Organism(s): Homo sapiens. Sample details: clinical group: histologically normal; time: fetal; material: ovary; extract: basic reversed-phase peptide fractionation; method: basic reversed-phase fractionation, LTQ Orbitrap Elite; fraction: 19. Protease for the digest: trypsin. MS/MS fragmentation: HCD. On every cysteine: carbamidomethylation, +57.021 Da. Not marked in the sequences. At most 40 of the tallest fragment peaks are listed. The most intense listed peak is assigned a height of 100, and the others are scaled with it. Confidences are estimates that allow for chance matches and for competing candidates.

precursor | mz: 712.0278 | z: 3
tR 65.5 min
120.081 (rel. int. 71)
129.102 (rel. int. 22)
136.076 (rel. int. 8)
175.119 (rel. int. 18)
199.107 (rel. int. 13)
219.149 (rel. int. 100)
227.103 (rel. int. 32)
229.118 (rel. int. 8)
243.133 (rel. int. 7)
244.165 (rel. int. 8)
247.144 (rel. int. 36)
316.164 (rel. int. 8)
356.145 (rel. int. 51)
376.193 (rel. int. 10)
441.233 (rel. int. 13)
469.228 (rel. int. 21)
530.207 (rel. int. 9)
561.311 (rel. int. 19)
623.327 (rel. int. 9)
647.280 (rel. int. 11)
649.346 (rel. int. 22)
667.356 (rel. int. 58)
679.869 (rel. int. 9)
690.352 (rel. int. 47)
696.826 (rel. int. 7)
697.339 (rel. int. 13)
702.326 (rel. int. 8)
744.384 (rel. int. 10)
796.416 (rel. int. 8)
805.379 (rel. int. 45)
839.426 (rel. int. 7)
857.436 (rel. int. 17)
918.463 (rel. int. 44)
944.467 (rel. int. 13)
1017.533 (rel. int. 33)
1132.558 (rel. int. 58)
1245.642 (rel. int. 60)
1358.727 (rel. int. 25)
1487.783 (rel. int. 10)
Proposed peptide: FVSSPEEILDVIDEGKSNR [0.99]
Modified residues: none
Mass error: +1.2 ppm
Intensity explained: 81%
Cleavages seen: 13 of 18
From protein: Kinesin heavy chain isoform 5A (KIF5A, Q12840)
Organism: Homo sapiens
Measured neutral mass: 2133.062 Da
Residues the ladder does not order: F1-V2, P5-E6, G15-K16, S17-N18
Peaks accounted for:
Imm-F	120.081
y1	175.119
PE-CO internal	199.107
a2	219.149
PE internal	227.103
LD internal	229.118
EI internal	243.133
b2	247.144
b3-H2O	316.164
PEE internal	356.145
y3	376.193
PEEI internal	469.228
y5	561.311
y11^2	623.327
y12^2	679.869
y6	690.352
PEEILD internal	697.339
y13^2	744.384
y7	805.379
y15^2	857.436
y8	918.463
y17^2	944.467
y9	1017.533
y10	1132.558
y11	1245.642
y12	1358.727
y13	1487.783